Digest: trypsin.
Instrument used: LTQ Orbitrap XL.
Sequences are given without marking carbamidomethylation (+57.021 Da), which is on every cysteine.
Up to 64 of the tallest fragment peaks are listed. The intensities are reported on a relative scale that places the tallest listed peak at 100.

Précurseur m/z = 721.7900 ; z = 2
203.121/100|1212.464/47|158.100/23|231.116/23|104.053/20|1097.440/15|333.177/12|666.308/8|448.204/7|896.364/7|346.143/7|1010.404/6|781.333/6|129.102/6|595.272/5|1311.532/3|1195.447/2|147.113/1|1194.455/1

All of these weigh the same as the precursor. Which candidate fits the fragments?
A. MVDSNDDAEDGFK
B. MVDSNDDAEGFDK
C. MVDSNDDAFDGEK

MVDSNDDAFDGEK, labeled C. How many b and y ions does each candidate match? 11 for A, 11 for B and 13 for C.

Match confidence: 99%
Fragment ions: 203.121 (a2), 1212.464 (y11), 231.116 (b2), 104.053 (imm. M), 1097.440 (y10), 333.177 (y3), 666.308 (y6), 448.204 (y4), 896.364 (y8), 346.143 (b3), 1010.404 (y9), 781.333 (y7), 129.102 (y1-18), 595.272 (y5), 1311.532 (y12), 1195.447 (y11-17), 147.113 (y1), 1194.455 (y11-18)